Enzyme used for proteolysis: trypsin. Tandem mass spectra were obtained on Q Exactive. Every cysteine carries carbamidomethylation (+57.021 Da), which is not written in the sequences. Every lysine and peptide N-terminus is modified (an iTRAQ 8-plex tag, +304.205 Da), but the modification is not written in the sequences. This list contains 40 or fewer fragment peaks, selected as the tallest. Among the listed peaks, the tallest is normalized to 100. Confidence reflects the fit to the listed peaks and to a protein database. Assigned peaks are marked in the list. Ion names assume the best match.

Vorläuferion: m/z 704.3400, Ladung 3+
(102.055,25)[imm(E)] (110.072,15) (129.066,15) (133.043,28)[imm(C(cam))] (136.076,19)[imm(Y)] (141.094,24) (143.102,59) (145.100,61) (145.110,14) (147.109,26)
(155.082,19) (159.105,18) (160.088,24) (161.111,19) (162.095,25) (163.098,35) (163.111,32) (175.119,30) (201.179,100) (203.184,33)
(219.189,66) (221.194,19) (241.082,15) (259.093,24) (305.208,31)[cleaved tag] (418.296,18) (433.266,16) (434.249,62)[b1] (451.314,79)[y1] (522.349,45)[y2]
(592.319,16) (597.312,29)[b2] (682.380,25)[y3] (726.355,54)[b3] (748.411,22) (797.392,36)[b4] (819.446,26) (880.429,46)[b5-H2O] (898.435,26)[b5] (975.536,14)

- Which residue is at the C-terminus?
  K (lysine).

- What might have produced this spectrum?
  - EYEATLEECCAK	very strong, 99%

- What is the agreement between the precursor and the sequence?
  Calculation gives m/z 704.3463, hence an error of -9.0 ppm.

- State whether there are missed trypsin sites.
  Missed cleavages: none.

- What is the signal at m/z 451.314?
  Assignment for m/z 451.314: y1, i.e. the last residue (K), charge 1+.

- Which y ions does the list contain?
  y1, y2 and y3.